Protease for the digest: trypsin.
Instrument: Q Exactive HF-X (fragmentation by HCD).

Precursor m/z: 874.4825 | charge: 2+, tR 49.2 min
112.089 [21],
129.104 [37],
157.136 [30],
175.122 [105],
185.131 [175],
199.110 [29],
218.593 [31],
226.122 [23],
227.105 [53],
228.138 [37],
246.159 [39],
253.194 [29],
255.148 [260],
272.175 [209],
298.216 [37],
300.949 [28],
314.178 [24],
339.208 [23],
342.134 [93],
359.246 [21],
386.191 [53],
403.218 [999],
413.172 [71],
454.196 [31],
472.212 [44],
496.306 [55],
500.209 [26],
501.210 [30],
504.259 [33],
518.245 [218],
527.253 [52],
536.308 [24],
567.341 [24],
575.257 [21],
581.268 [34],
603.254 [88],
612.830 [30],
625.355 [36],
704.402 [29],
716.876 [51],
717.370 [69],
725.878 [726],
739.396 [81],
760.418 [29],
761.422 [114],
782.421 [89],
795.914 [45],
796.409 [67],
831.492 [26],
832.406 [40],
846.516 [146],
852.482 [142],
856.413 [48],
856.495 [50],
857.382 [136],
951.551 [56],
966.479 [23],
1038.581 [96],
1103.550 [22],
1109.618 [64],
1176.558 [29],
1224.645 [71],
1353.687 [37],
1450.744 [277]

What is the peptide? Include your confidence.
LAIPEDASVLNEHLAR
Confidence: very high, 99%

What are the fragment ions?
y1 175.122; y2 246.159; y3 359.246; y4 496.306; y5 625.355; y6 739.396; y7 852.482; y8 951.551; y9 1038.581; y10 1109.618; y11 1224.645; y11 2+ 612.830; y12 1353.687; y13 1450.744; y13 2+ 725.878; y14 2+ 782.421; b2 185.131; b3 298.216; y13-H2O 2+ 716.876; y13-NH3 2+ 717.370; a2 157.136; internal-PED 342.134; internal-PEDA 413.172; internal-PEDAS 500.209; imm. R-NH3 112.089

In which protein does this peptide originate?
DNA polymerase I (polA, A0AAW9K2K1, Carnobacterium maltaromaticum), residues 443 to 458.